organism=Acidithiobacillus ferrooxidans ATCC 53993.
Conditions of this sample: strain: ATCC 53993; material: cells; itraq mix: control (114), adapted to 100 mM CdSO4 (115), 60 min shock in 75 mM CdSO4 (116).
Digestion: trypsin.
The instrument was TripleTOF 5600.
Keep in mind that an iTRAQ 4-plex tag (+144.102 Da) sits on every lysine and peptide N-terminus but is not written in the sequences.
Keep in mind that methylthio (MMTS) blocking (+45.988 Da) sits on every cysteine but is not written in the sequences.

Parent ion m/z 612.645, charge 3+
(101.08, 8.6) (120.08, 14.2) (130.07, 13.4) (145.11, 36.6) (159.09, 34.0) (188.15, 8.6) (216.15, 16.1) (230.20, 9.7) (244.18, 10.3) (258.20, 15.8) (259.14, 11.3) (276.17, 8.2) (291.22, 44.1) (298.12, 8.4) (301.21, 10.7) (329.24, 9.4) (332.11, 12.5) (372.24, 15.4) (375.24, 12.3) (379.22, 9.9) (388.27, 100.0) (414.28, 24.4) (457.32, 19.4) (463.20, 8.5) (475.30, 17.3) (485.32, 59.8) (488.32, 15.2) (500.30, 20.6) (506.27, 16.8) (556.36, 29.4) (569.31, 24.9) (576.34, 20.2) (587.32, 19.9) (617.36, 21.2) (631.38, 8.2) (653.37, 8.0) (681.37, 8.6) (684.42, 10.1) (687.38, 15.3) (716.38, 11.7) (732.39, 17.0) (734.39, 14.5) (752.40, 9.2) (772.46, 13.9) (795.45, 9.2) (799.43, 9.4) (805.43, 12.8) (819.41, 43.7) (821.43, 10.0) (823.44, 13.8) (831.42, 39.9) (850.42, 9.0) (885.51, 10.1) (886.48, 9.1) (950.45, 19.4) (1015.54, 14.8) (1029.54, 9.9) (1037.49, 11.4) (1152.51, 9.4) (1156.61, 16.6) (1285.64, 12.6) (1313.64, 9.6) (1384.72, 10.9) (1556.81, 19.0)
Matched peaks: 276.17 (y2) | 375.24 (y3) | 488.32 (y4) | 617.36 (y5) | 732.39 (y6) | 819.41 (y7) | 950.45 (y8) | 1037.49 (y9) | 1152.51 (y10) | 258.20 (b1) | 414.28 (b3) | 485.32 (b4) | 556.36 (b5) | 684.42 (b6) | 799.43 (b7) | 886.48 (b8) | 259.14 (y2-NH3) | 230.20 (a1) | 332.11 (SDE internal)
Call: LVGAAQDSMSDEIVTR 0.99
Modifications: only the fixed ones
Molecular formula: C73[13C]3H130N21[15N]O28S
Monoisotopic mass: 1834.9217 Da
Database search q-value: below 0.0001
Measured neutral mass: 1834.913 Da